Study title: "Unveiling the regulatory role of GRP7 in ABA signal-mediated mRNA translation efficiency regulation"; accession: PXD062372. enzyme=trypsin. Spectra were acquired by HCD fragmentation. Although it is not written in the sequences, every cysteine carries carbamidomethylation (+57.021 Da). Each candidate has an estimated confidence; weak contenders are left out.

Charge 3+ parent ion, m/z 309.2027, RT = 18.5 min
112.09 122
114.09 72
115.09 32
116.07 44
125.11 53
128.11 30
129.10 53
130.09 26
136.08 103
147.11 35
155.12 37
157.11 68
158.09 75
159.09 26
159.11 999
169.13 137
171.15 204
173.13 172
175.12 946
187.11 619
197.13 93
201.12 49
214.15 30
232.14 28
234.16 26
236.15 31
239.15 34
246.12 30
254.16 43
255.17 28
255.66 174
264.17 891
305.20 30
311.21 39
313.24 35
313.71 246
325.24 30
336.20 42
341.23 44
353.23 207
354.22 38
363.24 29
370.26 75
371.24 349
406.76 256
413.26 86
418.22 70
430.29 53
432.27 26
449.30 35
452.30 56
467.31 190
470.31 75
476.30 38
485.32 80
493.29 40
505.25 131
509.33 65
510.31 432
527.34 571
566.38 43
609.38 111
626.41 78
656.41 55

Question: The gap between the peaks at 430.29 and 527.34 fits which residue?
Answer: The separation is 97.05, consistent with proline (P) at residue mass 97.05.

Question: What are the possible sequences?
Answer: LSVVPVRR [confident]

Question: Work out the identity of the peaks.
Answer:
immonium R-NH3: 112.09
y1-H2O: 157.11
y1-NH3: 158.09
SV-CO internal: 159.11
VP-CO internal: 169.13
a2: 173.13
y1: 175.12
SV internal: 187.11
VP internal: 197.13
b2: 201.12
y4-NH3++: 255.66
y4++: 264.17
y5-NH3++: 305.20
y5++: 313.71
PVR internal: 353.23
y6++: 363.24
y7++: 406.76
y3-NH3: 413.26
y3: 430.29
VPVR internal: 452.30
y4-H2O: 509.33
y4-NH3: 510.31
y4: 527.34
y5-NH3: 609.38
y5: 626.41

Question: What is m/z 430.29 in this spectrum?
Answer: What appears at m/z 430.29 is y3, namely the last 3 residues (VRR), charge 1+.

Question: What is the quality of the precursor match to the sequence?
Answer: The calculated m/z is 309.2029, so the error is -0.7 ppm.